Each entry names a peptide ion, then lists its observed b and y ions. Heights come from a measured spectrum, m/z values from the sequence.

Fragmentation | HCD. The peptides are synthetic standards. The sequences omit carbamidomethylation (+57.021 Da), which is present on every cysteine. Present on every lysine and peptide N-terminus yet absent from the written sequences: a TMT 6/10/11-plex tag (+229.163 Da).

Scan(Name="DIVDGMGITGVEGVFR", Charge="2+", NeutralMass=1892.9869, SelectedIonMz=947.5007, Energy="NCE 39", ms2=[(175.119, 420, "y1"), (345.197, 999, "b1"), (458.281, 430, "b2"), (478.277, 440, "y4"), (557.350, 260, "b3"), (607.320, 50, "y5"), (672.377, 549, "b4"), (729.398, 150, "b5"), (763.410, 130, "y7"), (860.439, 180, "b6"), (864.457, 130, "y8"), (917.460, 320, "b7"), (1030.544, 150, "b8"), (1034.563, 160, "y10"), (1222.625, 869, "y12"), (1337.652, 200, "y13"), (1436.720, 170, "y14"), (1549.804, 110, "y15")])

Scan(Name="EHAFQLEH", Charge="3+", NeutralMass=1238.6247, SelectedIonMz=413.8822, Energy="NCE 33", ms2=[(156.077, 999, "y1"), (248.639, 949, "b2++"), (284.158, 310, "b3++"), (285.119, 190, "y2"), (337.169, 30, "y5++"), (357.692, 140, "b4++"), (359.213, 569, "b1"), (398.203, 190, "y3"), (421.722, 430, "b5++"), (441.217, 10, "y7++"), (478.264, 50, "b6++"), (496.272, 879, "b2"), (526.262, 80, "y4"), (542.785, 10, "b7++"), (567.309, 430, "b3"), (673.330, 130, "y5"), (714.377, 190, "b4"), (744.367, 30, "y6"), (842.436, 60, "b5")])

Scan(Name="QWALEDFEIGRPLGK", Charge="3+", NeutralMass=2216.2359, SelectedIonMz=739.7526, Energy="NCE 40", ms2=[(120.081, 250, "imm(F)"), (322.221, 80, "y4++"), (358.229, 889, "b1"), (376.276, 280, "y1"), (400.271, 30, "y5++"), (428.782, 50, "y6++"), (433.297, 460, "y2"), (485.324, 280, "y7++"), (544.308, 360, "b2"), (546.381, 190, "y3"), (549.845, 20, "y8++"), (615.345, 539, "b3"), (623.379, 529, "y9++"), (643.434, 999, "y4"), (680.893, 80, "y10++"), (728.429, 260, "b4"), (745.414, 40, "y11++"), (787.912, 50, "b11++"), (801.956, 100, "y12++"), (837.475, 130, "y13++"), (856.557, 80, "y6"), (857.472, 140, "b5"), (921.491, 20, "b14++"), (930.514, 210, "y14++"), (969.641, 60, "y7"), (972.499, 490, "b6"), (1098.683, 40, "y8"), (1119.567, 90, "b7"), (1245.752, 90, "y9"), (1248.610, 120, "b8"), (1360.779, 60, "y10"), (1418.715, 20, "b10"), (1489.821, 70, "y11"), (1602.905, 50, "y12"), (1673.942, 30, "y13"), (1860.022, 20, "y14")])

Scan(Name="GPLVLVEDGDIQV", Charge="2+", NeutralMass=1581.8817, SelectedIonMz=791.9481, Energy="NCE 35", ms2=[(118.086, 40, "y1"), (246.145, 190, "y2"), (287.192, 70, "b1"), (497.328, 270, "b3"), (596.397, 939, "b4"), (709.481, 969, "b5"), (808.549, 529, "b6"), (937.592, 180, "b7"), (1052.619, 150, "b8"), (1109.640, 40, "b9"), (1224.667, 999, "b10"), (1337.751, 80, "b11")])